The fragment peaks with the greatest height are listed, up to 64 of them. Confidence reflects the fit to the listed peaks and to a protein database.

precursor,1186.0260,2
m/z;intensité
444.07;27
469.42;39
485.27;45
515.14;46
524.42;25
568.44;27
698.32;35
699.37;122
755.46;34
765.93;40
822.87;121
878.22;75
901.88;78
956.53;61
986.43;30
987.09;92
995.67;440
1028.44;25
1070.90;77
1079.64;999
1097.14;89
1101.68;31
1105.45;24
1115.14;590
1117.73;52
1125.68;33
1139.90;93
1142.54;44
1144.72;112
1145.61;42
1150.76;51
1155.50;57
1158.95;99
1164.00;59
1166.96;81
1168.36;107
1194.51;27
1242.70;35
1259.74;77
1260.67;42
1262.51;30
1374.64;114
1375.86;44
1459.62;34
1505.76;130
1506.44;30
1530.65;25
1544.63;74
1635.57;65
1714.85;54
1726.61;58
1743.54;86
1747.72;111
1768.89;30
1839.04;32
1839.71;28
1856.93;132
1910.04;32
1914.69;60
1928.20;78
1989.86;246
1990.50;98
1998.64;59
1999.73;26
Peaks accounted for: 515.14 (y5); 699.37 (y7); 956.53 (y9); 1259.74 (y11); 1374.64 (y12); 1505.76 (y13); 1989.86 (y17); 995.67 (y17^2+); 1079.64 (y19^2+); 1115.14 (y20^2+); 1150.76 (y21^2+); 1544.63 (b14); 1743.54 (b16); 1856.93 (b17); 1242.70 (y11-NH3); 1726.61 (b16-NH3); 1839.71 (b17-NH3); 1260.67 (y11 M+1)
Ranked matches:
#1 AAAPAPEEEMDE(me)C(cam)EQALAAEPK [moderate, 75%]
#2 AAAPAPEEEMD(me)EC(cam)EQALAAEPK [very low, 10%]
#3 AAAPAPEEEMDEC(cam)E(me)QALAAEPK [very low, 5%]
These differ only in where the modification sits.
Observed mass: 2370.037 Da

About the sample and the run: The sample is from Canis lupus familiaris. The sample: treatment: GST-galectin 8 pull-down; extract: apical biotinylation and two-step affinity purification. Digestion: trypsin. Fragment spectra were generated by CID and measured on LTQ Orbitrap Elite. Fragment masses are of low resolution, good to about 0.5 m/z.